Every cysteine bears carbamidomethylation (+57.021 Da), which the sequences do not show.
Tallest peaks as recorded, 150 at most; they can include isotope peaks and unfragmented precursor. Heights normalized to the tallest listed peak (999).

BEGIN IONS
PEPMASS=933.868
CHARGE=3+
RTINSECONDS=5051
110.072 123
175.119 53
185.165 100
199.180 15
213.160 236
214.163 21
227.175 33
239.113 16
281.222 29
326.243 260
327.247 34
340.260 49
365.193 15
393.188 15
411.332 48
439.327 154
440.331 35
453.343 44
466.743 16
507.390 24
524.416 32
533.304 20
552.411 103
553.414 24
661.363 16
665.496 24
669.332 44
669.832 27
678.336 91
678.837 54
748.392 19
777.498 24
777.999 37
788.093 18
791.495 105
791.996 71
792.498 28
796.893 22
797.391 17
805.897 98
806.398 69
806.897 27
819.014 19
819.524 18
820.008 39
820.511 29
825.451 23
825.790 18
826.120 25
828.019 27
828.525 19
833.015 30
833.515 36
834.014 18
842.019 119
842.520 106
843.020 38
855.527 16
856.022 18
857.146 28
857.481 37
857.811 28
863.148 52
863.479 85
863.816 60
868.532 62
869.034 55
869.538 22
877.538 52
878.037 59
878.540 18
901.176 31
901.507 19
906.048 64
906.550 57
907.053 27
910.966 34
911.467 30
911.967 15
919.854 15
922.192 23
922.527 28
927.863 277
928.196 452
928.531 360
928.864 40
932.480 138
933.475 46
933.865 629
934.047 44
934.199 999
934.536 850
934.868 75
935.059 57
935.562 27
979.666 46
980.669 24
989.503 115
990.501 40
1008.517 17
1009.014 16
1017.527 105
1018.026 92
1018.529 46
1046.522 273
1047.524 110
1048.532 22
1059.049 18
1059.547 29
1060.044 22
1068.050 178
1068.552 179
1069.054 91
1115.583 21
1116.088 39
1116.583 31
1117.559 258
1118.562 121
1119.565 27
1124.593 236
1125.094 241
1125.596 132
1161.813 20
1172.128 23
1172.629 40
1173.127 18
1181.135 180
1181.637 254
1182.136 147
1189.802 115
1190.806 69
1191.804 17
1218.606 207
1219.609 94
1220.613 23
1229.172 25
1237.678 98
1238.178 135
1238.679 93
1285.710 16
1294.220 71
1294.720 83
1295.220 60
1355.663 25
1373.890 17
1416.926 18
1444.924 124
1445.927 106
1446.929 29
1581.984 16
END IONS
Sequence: VLLLLLTGRPIPSAHTAGGPSSQSSAIR - 0.99
Mods: none; Elemental formula: C123H211N37O37; Calculated monoisotopic mass: 2798.5767 Da; Explained intensity: 93%; Cleavages seen: 19 of 27; Source protein: Nucleolar protein 9 (A0A0F7SMQ6); Location: 263-290; Species: Phaffia rhodozyma; Precursor neutral mass: 2798.582 Da; Residues the ladder does not order: V1-L2, G8-R9, P10-I11, P12-S13, P20-S21, S24-I27
Assignments:
175.119 y(1)
533.304 y(5)
661.363 y(6)
748.392 y(7)
466.743 y(9)^2
989.503 y(10)
1046.522 y(11)
1117.559 y(12)
1218.606 y(13)
1355.663 y(14)
678.336 y(14)^2
805.897 y(17)^2
910.966 y(19)^2
1017.527 y(21)^2
1068.050 y(22)^2
1124.593 y(23)^2
1181.135 y(24)^2
1237.678 y(25)^2
825.451 y(25)^3
1294.220 y(26)^2
863.148 y(26)^3
213.160 b(2)
326.243 b(3)
439.327 b(4)
552.411 b(5)
665.496 b(6)
979.666 b(9)
1189.802 b(11)
1373.890 b(13)
1444.924 b(14)
1581.984 b(15)
791.495 b(15)^2
842.019 b(16)^2
877.538 b(17)^2
906.048 b(18)^2
669.332 y(14)-18^2
796.893 y(17)-18^2
1008.517 y(21)-18^2
1059.049 y(22)-18^2
1059.547 y(22)-17^2
1115.583 y(23)-18^2
1116.088 y(23)-17^2
1172.128 y(24)-18^2
1172.629 y(24)-17^2
1229.172 y(25)-17^2
1285.710 y(26)-17^2
833.015 b(16)-18^2
868.532 b(17)-18^2
185.165 a(2)
411.332 a(4)
524.416 a(5)
1161.813 a(11)
1416.926 a(14)
927.863 prec-18^3
933.865 prec^3
199.180 internal-LL-28
227.175 internal-LL
239.113 internal-HT
340.260 internal-LLL
393.188 internal-PSAH
453.343 internal-LLLL
110.072 imm. H
214.163 b(2)+i
327.247 b(3)+i
440.331 b(4)+i
553.414 b(5)+i
669.832 y(14)-18^2+i
678.837 y(14)^2+i
791.996 b(15)^2+i
792.498 b(15)^2+2i
797.391 y(17)-18^2+i
806.398 y(17)^2+i
806.897 y(17)^2+2i
825.790 y(25)^3+i
826.120 y(25)^3+2i
833.515 b(16)-18^2+i
834.014 b(16)-18^2+2i
842.520 b(16)^2+i
843.020 b(16)^2+2i
863.479 y(26)^3+i
863.816 y(26)^3+2i
869.034 b(17)-18^2+i
869.538 b(17)-18^2+2i
878.037 b(17)^2+i
878.540 b(17)^2+2i
906.550 b(18)^2+i
907.053 b(18)^2+2i
911.467 y(19)^2+i
911.967 y(19)^2+2i
928.196 prec-18^3+i
928.531 prec-18^3+2i
928.864 prec-18^3+3i
934.199 prec^3+i
934.536 prec^3+2i
934.868 prec^3+3i
980.669 b(9)+i
990.501 y(10)+i
1009.014 y(21)-18^2+i
1018.026 y(21)^2+i
1018.529 y(21)^2+2i
1047.524 y(11)+i
1048.532 y(11)+2i
1060.044 y(22)-17^2+i
1068.552 y(22)^2+i
1069.054 y(22)^2+2i
1116.583 y(23)-17^2+i
1118.562 y(12)+i
1119.565 y(12)+2i
1125.094 y(23)^2+i
1125.596 y(23)^2+2i
1173.127 y(24)-17^2+i
1181.637 y(24)^2+i
1182.136 y(24)^2+2i
1190.806 b(11)+i
1191.804 b(11)+2i
1219.609 y(13)+i
1220.613 y(13)+2i
1238.178 y(25)^2+i
1238.679 y(25)^2+2i
1294.720 y(26)^2+i
1295.220 y(26)^2+2i
1445.927 b(14)+i
1446.929 b(14)+2i

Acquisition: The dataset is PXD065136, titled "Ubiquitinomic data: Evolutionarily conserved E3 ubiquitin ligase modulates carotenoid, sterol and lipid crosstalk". The sample is from Phaffia rhodozyma. The sample: strain: CBS 6938; genotype: wild type; material: cells; time: 12 h culture; extract: K-ε-GG ubiquitin remnant peptide enrichment. Protein cleavage by trypsin. The instrument was Q Exactive HF-X, and the fragmentation method was HCD.